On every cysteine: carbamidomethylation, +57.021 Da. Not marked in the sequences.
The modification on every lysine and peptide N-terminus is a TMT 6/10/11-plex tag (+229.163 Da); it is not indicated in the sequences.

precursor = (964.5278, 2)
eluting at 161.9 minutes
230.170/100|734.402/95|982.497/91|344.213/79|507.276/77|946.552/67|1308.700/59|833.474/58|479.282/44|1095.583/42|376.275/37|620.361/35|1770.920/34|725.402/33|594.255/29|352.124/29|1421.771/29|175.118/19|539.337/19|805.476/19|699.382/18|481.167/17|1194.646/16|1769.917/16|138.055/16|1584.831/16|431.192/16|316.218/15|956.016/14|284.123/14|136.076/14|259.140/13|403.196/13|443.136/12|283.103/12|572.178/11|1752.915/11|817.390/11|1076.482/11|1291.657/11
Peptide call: NYLNVLPGEFYITR - firm
Monoisotopic mass: 1927.0406 Da
Error: +0.2 ppm
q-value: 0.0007
Source protein: Ferry endosomal RAB5 effector complex subunit 3 (FERRY3, Q9NQ89)
Location: 406-419
Taxon: Homo sapiens
Measured neutral mass: 1927.041 Da
Stretches of unproven order: P7-E9, F10-T13
Peaks accounted for: imm Y (136.076), y(1)+ (175.118), cleaved tag (230.170), y(2)-NH3+ (259.140), PGE internal (284.123), a(1)+ (316.218), b(1)+ (344.213), PGEF internal (431.192), a(2)+ (479.282), b(2)+ (507.276), PGEFY internal (594.255), b(3)+ (620.361), y(5)+ (699.382), b(4)+ (734.402), a(5)+ (805.476), b(5)+ (833.474), b(6)+ (946.552), p-NH3++ (956.016), y(8)+ (982.497), y(9)+ (1095.583), y(10)+ (1194.646), y(11)-NH3+ (1291.657), y(11)+ (1308.700), y(12)+ (1421.771), y(13)+ (1584.831)

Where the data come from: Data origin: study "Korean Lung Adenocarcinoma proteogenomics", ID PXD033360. Species: Homo sapiens. Recorded for this sample: material: lung tissue; clinical group: never-smoker lung adenocarcinoma without EGFR or ALK alteration; extract: tryptic peptides, high-pH reversed-phase fraction, global proteome; fraction: 12. The enzyme used for digestion was trypsin. Instrument used: Q Exactive. Fragmentation used: HCD.